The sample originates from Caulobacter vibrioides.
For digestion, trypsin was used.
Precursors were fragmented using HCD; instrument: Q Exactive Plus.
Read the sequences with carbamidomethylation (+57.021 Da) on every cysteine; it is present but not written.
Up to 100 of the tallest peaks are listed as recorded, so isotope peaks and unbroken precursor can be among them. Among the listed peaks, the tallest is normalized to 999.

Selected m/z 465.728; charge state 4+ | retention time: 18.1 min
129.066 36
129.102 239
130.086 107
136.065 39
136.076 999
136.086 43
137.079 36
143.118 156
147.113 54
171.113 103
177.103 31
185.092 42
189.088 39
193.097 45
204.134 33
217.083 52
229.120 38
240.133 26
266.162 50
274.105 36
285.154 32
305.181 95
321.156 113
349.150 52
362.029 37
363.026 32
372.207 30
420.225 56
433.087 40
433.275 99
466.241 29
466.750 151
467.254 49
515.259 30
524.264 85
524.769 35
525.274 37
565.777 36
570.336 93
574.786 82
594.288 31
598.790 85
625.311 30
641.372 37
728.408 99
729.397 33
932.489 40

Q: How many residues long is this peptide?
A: Residue count: 18.

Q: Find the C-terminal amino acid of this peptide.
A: Lysine, K.

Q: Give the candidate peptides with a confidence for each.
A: VAGGYYTTDGFSAHKTGK [high]

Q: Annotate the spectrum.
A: 147.113 (y1+), 204.134 (y2+), 305.181 (y3+), 433.275 (y4+), 570.336 (y5+), 641.372 (y6+), 728.408 (y7+), 932.489 (y9+), 524.264 (y10++), 574.786 (y11++), 625.311 (y12++), 171.113 (b2+), 285.154 (b4+), 129.102 (y1-H2O+), 130.086 (y1-NH3+), 515.259 (y10-H2O++), 565.777 (y11-H2O++), 143.118 (a2+), 129.066 (internal AG), 189.088 (internal TD-CO), 217.083 (internal TD), 266.162 (internal HK), 274.105 (internal TDG), 349.150 (internal AGGY), 136.076 (immonium Y), 137.079 (immonium Y 13C), 524.769 (y10++ 13C), 525.274 (y10++ 13C2)

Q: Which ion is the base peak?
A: The ion at m/z 136.076 is immonium Y, corresponding to the immonium ion of tyrosine.

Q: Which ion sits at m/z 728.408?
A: Peak at m/z 728.408, assigned y7+: the last 7 residues (SAHKTGK), charge 1+.

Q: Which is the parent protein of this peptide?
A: Vitamin B12 receptor (CCNA_01826, A0A0H3C7I0), residues 206 to 223.

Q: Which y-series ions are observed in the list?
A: y1, y2, y3, y4, y5, y6, y7, y9, y10, y11 and y12.